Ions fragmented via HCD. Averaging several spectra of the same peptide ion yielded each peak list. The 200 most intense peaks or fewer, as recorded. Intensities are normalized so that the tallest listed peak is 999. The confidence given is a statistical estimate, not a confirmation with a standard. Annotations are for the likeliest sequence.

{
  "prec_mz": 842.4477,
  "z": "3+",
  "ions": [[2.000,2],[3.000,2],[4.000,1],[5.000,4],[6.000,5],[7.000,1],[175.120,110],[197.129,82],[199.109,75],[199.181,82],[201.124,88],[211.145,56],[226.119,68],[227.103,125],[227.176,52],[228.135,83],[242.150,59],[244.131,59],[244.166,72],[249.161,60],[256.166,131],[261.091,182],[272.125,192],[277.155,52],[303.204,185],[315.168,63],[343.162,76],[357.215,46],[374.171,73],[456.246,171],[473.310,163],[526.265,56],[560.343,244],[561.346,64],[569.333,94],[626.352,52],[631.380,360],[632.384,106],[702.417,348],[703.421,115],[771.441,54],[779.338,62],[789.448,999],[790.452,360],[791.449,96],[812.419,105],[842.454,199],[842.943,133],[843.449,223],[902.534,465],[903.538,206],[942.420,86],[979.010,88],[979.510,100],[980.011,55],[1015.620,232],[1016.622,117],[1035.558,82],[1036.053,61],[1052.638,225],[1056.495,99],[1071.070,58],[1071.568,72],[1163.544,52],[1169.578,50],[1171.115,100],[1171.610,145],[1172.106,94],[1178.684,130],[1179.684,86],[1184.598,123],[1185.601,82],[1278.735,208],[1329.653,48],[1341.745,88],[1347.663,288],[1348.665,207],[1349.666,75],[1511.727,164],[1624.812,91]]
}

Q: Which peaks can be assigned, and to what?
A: y(3) +GVK = 303.20 | y(5) +GL = 473.31 | y(6) +S = 560.34 | y(7) +A = 631.38 | y(8) +A = 702.42 | y(9) +S = 789.45 | y(10) +I = 902.53 | y(11) +L = 1015.62 | y(12) +Y = 1178.68 | y(13) +Y = 1341.75 | y(18)^2 = 979.01 | y(19)^2 +L = 1035.56 | y(20)^2 +A = 1071.07 | y(22)^2 +AE = 1171.12 | b(3) +AIA = 256.17 | b(5) +EA = 456.25 | b(6) +L = 569.33 | b(7) +G = 626.35 | b(10) +WED = 1056.50 | b(11) +K = 1184.60 | b(12) +Y = 1347.66 | y(9)-18 = 771.44 | b(12)-18 = 1329.65 | parent^3 = 842.45 | LI-28 internal = 199.18 | IS internal = 201.12 | LI internal = 227.18 | GLG internal = 228.14 | ALG internal = 242.15 | DK internal = 244.13 | YL-28 internal = 249.16 | AEA internal = 272.13 | YL internal = 277.16 | SGLG internal = 315.17 | y(6) M+1 = 561.35 | y(7) M+1 = 632.38 | y(8) M+1 = 703.42 | y(9) M+1 = 790.45 | y(9) M+2 = 791.45 | y(10) M+1 = 903.54 | y(18)^2 M+1 = 979.51 | y(18)^2 M+2 = 980.01 | y(11) M+1 = 1016.62 | y(19)^2 M+1 = 1036.05 | y(20)^2 M+1 = 1071.57 | y(22)^2 M+1 = 1171.61 | y(22)^2 M+2 = 1172.11 | y(12) M+1 = 1179.68 | b(11) M+1 = 1185.60 | b(12) M+1 = 1348.67 | b(12) M+2 = 1349.67

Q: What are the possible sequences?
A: AIAEALGWEDKYYLISAASGLGVK
Probability correct: 99%
Alternative assignments: none in contention

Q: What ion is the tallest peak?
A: Assignment for m/z 789.448: y(9), i.e. the last 9 residues (SAASGLGVK), charge 1+.

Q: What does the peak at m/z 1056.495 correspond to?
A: For m/z 1056.495, the assignment is b(10): the first 10 residues (AIAEALGWED), charge 1+.

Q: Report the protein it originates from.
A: GTPase ObgE/CgtA (obgE, P42641), residues 299 to 322.